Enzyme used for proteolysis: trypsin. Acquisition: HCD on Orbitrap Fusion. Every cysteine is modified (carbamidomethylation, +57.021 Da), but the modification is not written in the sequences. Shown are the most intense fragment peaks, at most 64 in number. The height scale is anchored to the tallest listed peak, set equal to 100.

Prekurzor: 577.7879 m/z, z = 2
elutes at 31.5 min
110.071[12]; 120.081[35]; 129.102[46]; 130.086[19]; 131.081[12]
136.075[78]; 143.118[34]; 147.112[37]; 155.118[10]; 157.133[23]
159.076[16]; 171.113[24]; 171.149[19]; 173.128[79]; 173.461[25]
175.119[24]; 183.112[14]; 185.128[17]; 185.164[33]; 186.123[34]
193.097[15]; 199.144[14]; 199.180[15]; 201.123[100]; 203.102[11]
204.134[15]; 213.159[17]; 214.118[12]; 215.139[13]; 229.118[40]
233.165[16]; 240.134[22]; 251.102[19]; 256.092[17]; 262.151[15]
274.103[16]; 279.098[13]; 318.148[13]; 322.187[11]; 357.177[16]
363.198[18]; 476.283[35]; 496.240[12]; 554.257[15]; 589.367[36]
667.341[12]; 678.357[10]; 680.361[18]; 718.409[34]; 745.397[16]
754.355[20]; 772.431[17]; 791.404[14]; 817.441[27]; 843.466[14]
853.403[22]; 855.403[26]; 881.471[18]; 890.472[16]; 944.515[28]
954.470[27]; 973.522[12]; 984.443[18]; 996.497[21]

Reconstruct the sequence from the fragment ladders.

With m/z 577.7879 and charge 2+, the precursor has a neutral mass of 1153.561 Da.

y series | from C-terminus | start H2O + H+ (19.018):
y1 175.119: +156.101 = R
y2 262.151: +87.032 = S
y3 363.198: +101.047 = T
y4 476.283: +113.085 = L/I
y5 589.367: +113.084 = L/I
y6 718.409: +129.042 = E
y7 881.471: +163.062 = Y
y8 996.497: +115.026 = D
What remains between the final y ion and the whole peptide (MH+)? 158.07 = a gap that fits A + S, or G + T (order open)

b series, read from the N-terminus, beginning at a proton (1.007):
b2 159.076: +158.069 = a gap that fits A + S, or G + T (order open)
b3 274.103: +115.027 = D

The steps fix [gap 158.069]DYELLTSR, where a mass stands for residues that they leave open. Any L could be I.

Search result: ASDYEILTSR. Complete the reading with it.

158.069 Da is AS, whose residues add up to 158.069.
Calculated mass 1153.562 Da; observed 1153.561 Da.

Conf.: 0.99
Fragment annotation: y1+ 175.119 | y2+ 262.151 | y3+ 363.198 | y4+ 476.283 | y5+ 589.367 | y6+ 718.409 | y7+ 881.471 | y8+ 996.497 | b2+ 159.076 | b3+ 274.103 | b3-H2O+ 256.092 | a2+ 131.081 | immonium Y 136.075